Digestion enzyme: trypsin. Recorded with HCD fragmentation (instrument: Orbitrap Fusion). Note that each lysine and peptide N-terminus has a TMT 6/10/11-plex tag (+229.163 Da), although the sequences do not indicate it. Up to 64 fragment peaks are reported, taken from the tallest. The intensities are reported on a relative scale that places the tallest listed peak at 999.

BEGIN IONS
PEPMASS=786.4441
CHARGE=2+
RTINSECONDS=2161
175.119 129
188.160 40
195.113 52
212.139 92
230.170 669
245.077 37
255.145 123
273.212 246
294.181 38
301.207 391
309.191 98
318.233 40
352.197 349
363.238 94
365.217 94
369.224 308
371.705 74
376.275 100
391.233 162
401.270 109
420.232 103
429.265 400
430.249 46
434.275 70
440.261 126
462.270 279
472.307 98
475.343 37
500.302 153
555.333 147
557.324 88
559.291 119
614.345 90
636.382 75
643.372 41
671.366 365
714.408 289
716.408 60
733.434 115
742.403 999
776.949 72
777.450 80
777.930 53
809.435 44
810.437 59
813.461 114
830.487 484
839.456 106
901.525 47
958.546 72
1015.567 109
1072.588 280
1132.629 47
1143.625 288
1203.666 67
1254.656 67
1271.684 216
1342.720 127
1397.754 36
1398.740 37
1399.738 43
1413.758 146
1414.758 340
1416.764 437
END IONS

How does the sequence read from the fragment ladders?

At charge 2+, a precursor m/z of 786.4441 gives a neutral mass of 1570.874 Da.

Stepping through the y ions from the C-terminus, beginning from water plus a proton (19.018):
y1 175.119: +156.101 = R
y3 369.224: +194.105 = tentatively P + P
y4 440.261: +71.037 = A
y6 636.382: +196.121 = a gap (could be P + V, in either order)
y7 733.434: +97.052 = P
y8 830.487: +97.053 = P
y9 901.525: +71.038 = A
y10 958.546: +57.021 = G
y11 1015.567: +57.021 = G
y12 1072.588: +57.021 = G
y13 1143.625: +71.037 = A
y14 1271.684: +128.059 = Q
From the last y ion to the whole peptide (MH+): 300.20 = A with the terminal +229.16

From a start of one proton (1.007), the b ions read from the N-terminal end:
b1 301.207: +300.200 = A with the terminal +229.16
b2 429.265: +128.058 = Q
b3 500.302: +71.037 = A
b4 557.324: +57.022 = G
b5 614.345: +57.021 = G
b6 671.366: +57.021 = G
b7 742.403: +71.037 = A
b8 839.456: +97.053 = P
b 1132.629: +293.173 = a gap (could be H + R, in either order)
b 1203.666: +71.037 = A
From the last b ion to the whole peptide (MH+ - H2O): 350.20 = an unresolved gap

These singly charged ions give only part of the sequence: AQAGGGAPP[196.121]A[194.105]R.

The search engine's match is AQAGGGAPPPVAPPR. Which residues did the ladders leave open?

Gap 196.121 -> PV (196.121)
Gap 194.105 -> PP (194.106)
Its calculated mass is 1570.878 Da, and the precursor gives 1570.874.

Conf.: 99%
Peak annotations: 175.119 [y1+], 195.113 [internal PP], 230.170 [whole tag], 255.145 [y2-NH3+], 273.212 [a1+], 294.181 [internal PPV], 301.207 [b1+], 352.197 [y3-NH3+], 365.217 [internal PPVA], 369.224 [y3+], 391.233 [internal PPPV], 401.270 [a2+], 429.265 [b2+], 440.261 [y4+], 462.270 [internal PPPVA], 472.307 [a3+], 500.302 [b3+], 557.324 [b4+], 614.345 [b5+], 636.382 [y6+], 643.372 [a6+], 671.366 [b6+], 714.408 [a7+], 716.408 [y7-NH3+], 733.434 [y7+], 742.403 [b7+], 777.930 [precursor-NH3++], 813.461 [y8-NH3+], 830.487 [y8+], 839.456 [b8+], 901.525 [y9+], 958.546 [y10+], 1015.567 [y11+], 1072.588 [y12+], 1132.629 [b11+], 1143.625 [y13+], 1203.666 [b12+], 1254.656 [y14-NH3+], 1271.684 [y14+]